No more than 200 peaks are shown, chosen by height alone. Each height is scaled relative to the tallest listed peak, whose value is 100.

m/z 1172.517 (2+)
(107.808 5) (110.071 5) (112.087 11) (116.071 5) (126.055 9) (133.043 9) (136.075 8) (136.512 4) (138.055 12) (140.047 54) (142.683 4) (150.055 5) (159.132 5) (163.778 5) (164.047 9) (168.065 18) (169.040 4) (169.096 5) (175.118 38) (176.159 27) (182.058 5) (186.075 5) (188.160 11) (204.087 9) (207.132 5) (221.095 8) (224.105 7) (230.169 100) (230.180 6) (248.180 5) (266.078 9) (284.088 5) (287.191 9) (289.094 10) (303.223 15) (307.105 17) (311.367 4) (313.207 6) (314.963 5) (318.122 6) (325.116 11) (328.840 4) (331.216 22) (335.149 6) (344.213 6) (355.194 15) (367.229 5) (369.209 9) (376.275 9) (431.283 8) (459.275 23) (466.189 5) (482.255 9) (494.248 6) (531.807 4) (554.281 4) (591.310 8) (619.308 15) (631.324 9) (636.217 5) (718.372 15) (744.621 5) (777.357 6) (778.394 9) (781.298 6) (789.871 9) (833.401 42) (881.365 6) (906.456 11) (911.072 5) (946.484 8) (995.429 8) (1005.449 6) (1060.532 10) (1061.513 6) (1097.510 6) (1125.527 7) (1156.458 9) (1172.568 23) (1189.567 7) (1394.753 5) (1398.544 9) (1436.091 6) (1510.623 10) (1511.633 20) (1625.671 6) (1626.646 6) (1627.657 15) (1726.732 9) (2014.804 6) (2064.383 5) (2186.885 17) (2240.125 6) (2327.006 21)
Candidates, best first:
- (tmt)-TQC(cam)VDINEC(cam)LTQ(deam)GEMC(cam)R (0.90)
Elemental formula: C89[13C]4H155N26[15N]O35S4; Calculated mass: 2343.0166 Da; Share of listed intensity explained: 39%; Protein match: Uncharacterized protein (NEMVEDRAFT_v1g11770, A7SBY8); Position in protein: 262-278; Organism: Nematostella vectensis; Neutral mass: 2343.019 Da
Assigned peaks: [(112.09, "imm(R-NH3)"), (133.04, "imm(C(cam))"), (175.12, "y1"), (230.17, "cleaved tag"), (303.22, "a1"), (318.12, "y2-NH3"), (331.22, "b1"), (335.15, "y2"), (431.28, "a2"), (459.28, "b2"), (466.19, "y3"), (591.31, "a3"), (619.31, "b3"), (718.37, "b4"), (781.30, "y6"), (833.40, "b5"), (946.48, "b6"), (995.43, "y8"), (1060.53, "b7"), (1189.57, "b8"), (1398.54, "y11"), (1511.63, "y12"), (1626.65, "y13")]

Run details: The biological source of the sample is Nematostella vectensis. For digestion, trypsin was used. Spectra from Q Exactive.